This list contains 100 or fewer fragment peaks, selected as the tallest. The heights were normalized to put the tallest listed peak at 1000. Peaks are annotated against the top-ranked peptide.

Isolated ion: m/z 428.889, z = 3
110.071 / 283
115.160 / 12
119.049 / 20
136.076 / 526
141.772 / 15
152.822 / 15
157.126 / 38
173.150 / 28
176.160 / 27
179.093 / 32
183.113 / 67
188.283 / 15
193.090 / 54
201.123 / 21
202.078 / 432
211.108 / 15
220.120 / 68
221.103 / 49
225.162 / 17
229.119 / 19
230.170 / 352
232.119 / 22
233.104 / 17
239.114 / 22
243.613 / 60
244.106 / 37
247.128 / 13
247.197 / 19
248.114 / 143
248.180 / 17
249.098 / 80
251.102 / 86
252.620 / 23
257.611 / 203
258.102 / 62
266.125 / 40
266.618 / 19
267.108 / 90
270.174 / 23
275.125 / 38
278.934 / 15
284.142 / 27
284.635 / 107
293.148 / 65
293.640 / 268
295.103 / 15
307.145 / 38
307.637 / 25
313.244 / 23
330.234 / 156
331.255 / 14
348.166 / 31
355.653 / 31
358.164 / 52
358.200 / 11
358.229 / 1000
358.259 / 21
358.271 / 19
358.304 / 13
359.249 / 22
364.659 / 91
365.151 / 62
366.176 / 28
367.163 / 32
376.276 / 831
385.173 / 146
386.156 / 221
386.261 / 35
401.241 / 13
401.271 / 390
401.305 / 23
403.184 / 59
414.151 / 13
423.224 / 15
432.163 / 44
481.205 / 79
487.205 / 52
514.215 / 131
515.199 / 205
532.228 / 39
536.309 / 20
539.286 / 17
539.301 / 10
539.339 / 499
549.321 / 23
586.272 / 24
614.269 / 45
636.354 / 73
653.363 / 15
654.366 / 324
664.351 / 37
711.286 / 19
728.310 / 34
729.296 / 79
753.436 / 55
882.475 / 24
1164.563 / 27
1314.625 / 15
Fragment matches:
y_1 376.28
Y immonium 136.08
y_2 539.34
whole tag 230.17
y_3 654.37
H immonium 110.07
b_3-NH3 386.16
b_4-NH3 515.20
b_4-H2O 2+ 257.61
b_3-H2O 385.17
b_2-H2O 248.11
b_4-H2O 514.22
b_6-H2O 2+ 364.66
int. HE 267.11
b_2-NH3 249.10
int. HEVD 481.21
b_6-NH3 729.30
y_3-H2O 636.35
b_4-NH3 2+ 258.10
b_6-NH3 2+ 365.15
b_3 403.18
y_4 753.44
b_3-H2O 2+ 193.09
b_5-NH3 614.27
b_2 266.13
b_4 532.23
int. HH 275.13
b_5-H2O 2+ 307.15
b_6-H2O 728.31
int. HEV-H2O 348.17
int. HEV 366.18
b_5-NH3 2+ 307.64
y_5 882.48
y_2 2+ 270.17
int. HE-CO 239.11
y_1-NH3 359.25
int. EV-CO 201.12
int. EV 229.12
b_4 2+ 266.62
int. EV-H2O 211.11
Match: QHHEVDYK[+229.1629]
Conf.: near certain
Also possible: none in contention
PTMs: a TMT 6/10/11-plex tag on K8 | Molecular formula: C54[13C]4H86N15[15N]O17 | Theoretical neutral mass: 1283.6461 Da | Measured neutral mass: 1283.645 Da | Order not shown by the fragments: Q1-H2

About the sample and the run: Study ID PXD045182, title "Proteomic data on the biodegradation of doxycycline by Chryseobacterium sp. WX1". Biological source: Chryseobacterium sp. P567. The sample: strain: WX1; material: cells; time: 24 h; medium: doxycycline degradation medium. Proteins were subjected to digestion with trypsin. Fragmentation by HCD; spectra measured on Orbitrap Exploris 480.